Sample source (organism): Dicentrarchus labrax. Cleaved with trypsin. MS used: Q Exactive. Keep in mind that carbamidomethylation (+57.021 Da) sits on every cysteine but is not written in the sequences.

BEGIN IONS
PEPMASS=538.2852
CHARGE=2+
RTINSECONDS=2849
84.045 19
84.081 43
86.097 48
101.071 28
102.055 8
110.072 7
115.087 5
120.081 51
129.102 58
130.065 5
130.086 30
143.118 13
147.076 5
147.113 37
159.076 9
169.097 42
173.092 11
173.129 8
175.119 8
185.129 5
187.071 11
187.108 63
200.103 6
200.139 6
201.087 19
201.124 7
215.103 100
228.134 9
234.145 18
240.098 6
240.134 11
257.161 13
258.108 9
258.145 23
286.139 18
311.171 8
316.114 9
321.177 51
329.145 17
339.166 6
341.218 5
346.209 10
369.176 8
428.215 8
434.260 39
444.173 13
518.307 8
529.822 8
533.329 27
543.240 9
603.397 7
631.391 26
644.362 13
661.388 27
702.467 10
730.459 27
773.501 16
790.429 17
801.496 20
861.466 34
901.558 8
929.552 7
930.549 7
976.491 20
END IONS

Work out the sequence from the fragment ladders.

The uncharged mass of the precursor at m/z 538.2852 (2+) is 1074.556 Da.

Reading from the C-terminal end, the y series starts at water plus a proton (19.018):
y1 147.113: +128.095 = K
y2 234.145: +87.032 = S
y3 321.177: +87.032 = S
y4 434.260: +113.083 = L/I
y5 533.329: +99.069 = V
y6 661.388: +128.059 = Q
y7 790.429: +129.041 = E
y8 861.466: +71.037 = A
y9 976.491: +115.025 = D
Intact peptide (MH+) less the final y ion: 99.07 = V

b series read N-terminus first; origin at a proton (1.007):
b2 215.103: +214.096 = a mass that would fit D + V
b3 286.139: +71.036 = A
b5 543.240: +257.101 = a mass that would fit A + W, or C(+57.02) + P, or E + Q

The assignment is VDAEQVLSSK, and calculation gives its mass as 1074.556 Da. The mass differences alone cannot distinguish L from I.

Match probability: 0.99
Explained peaks: 147.113 y1, 234.145 y2, 321.177 y3, 434.260 y4, 533.329 y5, 661.388 y6, 790.429 y7, 861.466 y8, 976.491 y9, 215.103 b2, 286.139 b3, 543.240 b5, 129.102 y1-18, 130.086 y1-17, 644.362 y6-17, 187.108 a2, 258.145 a3, 159.076 int(DA-28), 173.092 int(AE-28), 173.129 int(LS-28), 187.071 int(DA), 200.139 int(QV-28), 201.087 int(AE), 201.124 int(LS), 228.134 int(QV), 240.098 int(EQ-18), 258.108 int(EQ), 316.114 int(DAE), 329.145 int(AEQ), 341.218 int(QVL), 428.215 int(AEQV), 444.173 int(DAEQ), 84.045 immonium E-18, 84.081 immonium K-17, 86.097 immonium L/I, 101.071 immonium Q, 102.055 immonium E
Likely also present: RLTFLVAQK [z=2] - 346.209 y3, 518.307 b4, 631.391 b5, 730.459 b6, 801.496 b7, 929.552 b8